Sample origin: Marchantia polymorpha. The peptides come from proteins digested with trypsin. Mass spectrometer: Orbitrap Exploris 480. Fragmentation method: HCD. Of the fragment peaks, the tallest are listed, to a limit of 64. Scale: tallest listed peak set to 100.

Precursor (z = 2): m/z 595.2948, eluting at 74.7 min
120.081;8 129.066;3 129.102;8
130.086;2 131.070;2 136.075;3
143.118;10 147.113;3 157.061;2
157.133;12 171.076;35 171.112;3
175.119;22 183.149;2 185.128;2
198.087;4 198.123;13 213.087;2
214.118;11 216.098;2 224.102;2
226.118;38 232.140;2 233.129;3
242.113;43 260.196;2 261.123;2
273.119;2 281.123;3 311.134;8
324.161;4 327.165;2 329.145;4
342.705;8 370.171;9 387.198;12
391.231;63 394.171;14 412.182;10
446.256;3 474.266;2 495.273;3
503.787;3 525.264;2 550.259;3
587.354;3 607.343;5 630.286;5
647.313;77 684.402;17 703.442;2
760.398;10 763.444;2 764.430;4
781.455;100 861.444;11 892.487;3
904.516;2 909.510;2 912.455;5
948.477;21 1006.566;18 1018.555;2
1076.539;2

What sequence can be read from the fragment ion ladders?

Converting the precursor at m/z 595.2948 (2+) to neutral mass gives 1188.575 Da.

y-ion series, C-terminus onward, starting at 19.018 (water plus a proton):
y1 175.119: +156.101 = R
y3 387.198: +212.079 = a mass that would fit D + P
y4 550.259: +163.061 = Y
y5 647.313: +97.054 = P
y6 760.398: +113.085 = L/I
y7 861.444: +101.046 = T
y8 948.477: +87.033 = S
y? 1076.539: +128.062 = a mass that would fit Q, or A + G
Subtracting the last y ion from MH+: 113.04 = A with the terminal +42.01

b series, read from the N-terminus, starting from a proton (1.007):
b? 171.076: +170.069 = residues left unassigned
b? 242.113: +71.037 = A
b? 329.145: +87.032 = S

The complement of y 1076.539 lies 57.03 from b 171.076: G

Sequence with mass gaps: (ac)-AGASTLPY[212.079]R. Each L may be isoleucine.

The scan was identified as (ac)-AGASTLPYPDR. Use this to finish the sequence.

PD accounts for the 212.079 gap (calc. 212.080).
The whole peptide comes to 1188.578 Da, against 1188.575 measured.

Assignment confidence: 99%
Fragment ions: 647.313 (y5), 242.113 (b3), 171.076 (b2), 175.119 (y1), 948.477 (y8), 387.198 (y3), 861.444 (y7), 214.118 (a3), 760.398 (y6), 412.182 (b5-H2O), 370.171 (y3-NH3), 311.134 (b4-H2O), 630.286 (y5-NH3), 329.145 (b4), 324.161 (y5++), 198.087 (GAS-H2O internal), 136.075 (imm(Y)), 550.259 (y4), 233.129 (PY-CO internal), 129.066 (GA internal), 216.098 (GAS internal), 1076.539 (y10), 213.087 (PD internal), 525.264 (b6-H2O), 261.123 (PY internal), 224.102 (b3-H2O), 273.119 (y2-NH3)
Likely also present: AIPQPPIALDR/2 at m/z 595.85, with 185.128 (b2), 474.266 (y4), 587.354 (y5), 684.402 (y6), 781.455 (y7), 909.510 (y8), 1006.566 (y9)